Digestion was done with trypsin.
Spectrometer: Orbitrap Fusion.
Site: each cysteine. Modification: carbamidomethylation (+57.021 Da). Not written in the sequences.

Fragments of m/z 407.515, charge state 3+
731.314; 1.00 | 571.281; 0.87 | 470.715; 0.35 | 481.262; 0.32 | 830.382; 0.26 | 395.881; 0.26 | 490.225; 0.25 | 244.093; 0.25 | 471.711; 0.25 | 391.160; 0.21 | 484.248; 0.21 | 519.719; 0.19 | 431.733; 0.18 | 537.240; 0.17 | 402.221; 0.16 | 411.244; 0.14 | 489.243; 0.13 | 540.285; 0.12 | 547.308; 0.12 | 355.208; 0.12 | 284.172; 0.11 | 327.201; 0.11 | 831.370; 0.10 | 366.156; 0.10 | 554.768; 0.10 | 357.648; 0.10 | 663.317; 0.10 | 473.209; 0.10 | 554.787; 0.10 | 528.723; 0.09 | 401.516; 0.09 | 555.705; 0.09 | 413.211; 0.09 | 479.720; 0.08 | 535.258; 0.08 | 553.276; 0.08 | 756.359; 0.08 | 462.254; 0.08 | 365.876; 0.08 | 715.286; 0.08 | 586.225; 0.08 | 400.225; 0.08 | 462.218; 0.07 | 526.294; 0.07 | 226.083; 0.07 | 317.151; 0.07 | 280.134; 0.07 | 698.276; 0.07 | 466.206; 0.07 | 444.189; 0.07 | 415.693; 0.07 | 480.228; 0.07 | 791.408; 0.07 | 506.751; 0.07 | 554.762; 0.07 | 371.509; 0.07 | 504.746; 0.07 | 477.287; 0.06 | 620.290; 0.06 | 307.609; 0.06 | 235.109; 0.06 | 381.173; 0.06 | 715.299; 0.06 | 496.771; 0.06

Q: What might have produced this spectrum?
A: FDQVCSEAHK
Conf.: confident, 99%
Competing matches: -

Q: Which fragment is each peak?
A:
235.109 → a2
244.093 → internal DQ
284.172 → y2
355.208 → y3
357.648 → y6-NH3²⁺
366.156 → y6²⁺
391.160 → b3
401.516 → prec-H2O³⁺
415.693 → y7²⁺
470.715 → y8-H2O²⁺
473.209 → b4-NH3
479.720 → y8²⁺
484.248 → y4
490.225 → b4
528.723 → b9-H2O²⁺
537.240 → y9²⁺
553.276 → y5-H2O
571.281 → y5
731.314 → y6
830.382 → y7

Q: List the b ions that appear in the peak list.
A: b3 and b4.

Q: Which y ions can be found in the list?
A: y2, y3, y4, y5, y6, y7, y8 and y9.